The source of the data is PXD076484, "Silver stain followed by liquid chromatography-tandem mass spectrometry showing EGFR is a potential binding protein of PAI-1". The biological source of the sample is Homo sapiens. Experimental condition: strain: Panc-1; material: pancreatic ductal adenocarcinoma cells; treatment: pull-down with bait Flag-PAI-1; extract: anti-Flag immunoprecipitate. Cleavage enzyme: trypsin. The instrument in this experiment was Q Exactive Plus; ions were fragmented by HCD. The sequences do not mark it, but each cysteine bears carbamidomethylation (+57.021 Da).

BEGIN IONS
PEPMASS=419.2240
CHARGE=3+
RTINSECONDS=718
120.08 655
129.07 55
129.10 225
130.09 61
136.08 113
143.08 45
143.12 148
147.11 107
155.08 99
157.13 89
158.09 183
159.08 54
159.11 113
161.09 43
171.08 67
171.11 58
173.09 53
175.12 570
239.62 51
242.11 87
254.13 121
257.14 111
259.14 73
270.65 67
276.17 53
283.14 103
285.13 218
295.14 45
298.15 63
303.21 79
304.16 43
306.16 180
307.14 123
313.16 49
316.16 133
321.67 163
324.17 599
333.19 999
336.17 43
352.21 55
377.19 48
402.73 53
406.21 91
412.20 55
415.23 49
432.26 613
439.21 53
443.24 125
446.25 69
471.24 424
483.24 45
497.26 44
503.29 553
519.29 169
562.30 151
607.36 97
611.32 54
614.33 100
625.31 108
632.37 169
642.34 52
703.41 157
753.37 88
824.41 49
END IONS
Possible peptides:
1. SVHFPGQAVGTR: 0.99
Modifications: none
Precursor mass error: +2.6 ppm
Explained intensity: 69%
Bonds covered: 8 of 11
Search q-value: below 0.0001
Protein: Glutamine--fructose-6-phosphate aminotransferase [isomerizing] 1 (GFPT1, Q06210)
Protein positions: 191-202
Peak annotations: F immonium 120.08, internal-AV-CO 143.12, internal-PG 155.08, y1-NH3 158.09, internal-GT 159.08, a2 159.11, internal-AV 171.11, y1 175.12, internal-HF-CO 257.14, y2-NH3 259.14, y2 276.17, internal-PGQ 283.14, internal-HF 285.13, b6-H2O++ 304.16, b3-H2O 306.16, b6++ 313.16, y3-NH3 316.16, b3 324.17, y3 333.19, b7++ 377.19, y4-NH3 415.23, y4 432.26, internal-HFPG 439.21, a4 443.24, b4 471.24, y5 503.29, y6-NH3 614.33, b6 625.31, b7 753.37, b8 824.41